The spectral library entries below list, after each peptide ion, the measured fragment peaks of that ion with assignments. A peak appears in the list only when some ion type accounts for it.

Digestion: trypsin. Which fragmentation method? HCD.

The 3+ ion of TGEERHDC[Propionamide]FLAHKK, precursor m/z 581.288
102.056 22 imm E
110.070 48 imm H
129.100 42 y1-H2O
147.111 33 y1
459.258 32 y7^2
491.200 32 b8-H2O^2
500.200 37 b8^2
516.776 27 y8^2
547.599 29 y13^3
573.735 31 b9^2
575.289 100 prec-H2O^3
575.614 65 prec-NH3^3
710.315 37 b6
734.324 32 b12^2
798.372 35 b13^2
1259.538 42 b10
Confidence: probable